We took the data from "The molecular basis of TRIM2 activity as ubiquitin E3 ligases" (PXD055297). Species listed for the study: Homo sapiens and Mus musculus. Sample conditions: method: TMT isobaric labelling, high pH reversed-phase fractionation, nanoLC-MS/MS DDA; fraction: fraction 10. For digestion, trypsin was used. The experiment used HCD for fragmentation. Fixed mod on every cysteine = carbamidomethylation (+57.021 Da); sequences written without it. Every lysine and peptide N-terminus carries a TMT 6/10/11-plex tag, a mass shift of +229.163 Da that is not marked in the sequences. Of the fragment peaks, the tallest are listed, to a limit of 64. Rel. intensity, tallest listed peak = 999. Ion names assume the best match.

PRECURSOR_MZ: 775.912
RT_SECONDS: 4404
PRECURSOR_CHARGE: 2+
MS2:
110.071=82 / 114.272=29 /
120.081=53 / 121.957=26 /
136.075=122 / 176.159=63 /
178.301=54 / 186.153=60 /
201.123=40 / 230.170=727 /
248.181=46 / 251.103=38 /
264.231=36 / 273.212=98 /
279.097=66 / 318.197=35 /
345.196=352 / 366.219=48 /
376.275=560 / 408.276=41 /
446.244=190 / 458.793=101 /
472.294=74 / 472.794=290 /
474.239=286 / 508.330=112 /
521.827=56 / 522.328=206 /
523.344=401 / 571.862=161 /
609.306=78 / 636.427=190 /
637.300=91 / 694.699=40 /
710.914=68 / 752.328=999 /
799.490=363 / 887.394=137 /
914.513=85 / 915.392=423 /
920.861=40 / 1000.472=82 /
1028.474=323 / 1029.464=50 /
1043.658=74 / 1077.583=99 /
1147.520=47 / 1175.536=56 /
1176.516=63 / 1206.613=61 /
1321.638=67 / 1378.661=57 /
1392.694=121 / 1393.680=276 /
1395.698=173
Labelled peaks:
y1	376.275
y2	523.344
y3	636.427
y4	799.490
y5	914.513
y6	1077.583
y7	1206.613
b1	345.196
b2	474.239
b3	637.300
b4	752.328
b5	915.392
b6	1028.474
b7	1175.536
a2	446.244
a3	609.306
a5	887.394
int YD-CO	251.103
int YD	279.097
F immonium	120.081
Y immonium	136.075
intact tag	230.170
Possible peptides:
* DEYDYLFK, 99%
Theoretical neutral mass: 1549.8070 Da; Share of listed intensity explained: 67%; Cleavages seen: 7 of 7; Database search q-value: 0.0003; Measured neutral mass: 1549.809 Da; Stretches of unproven order: none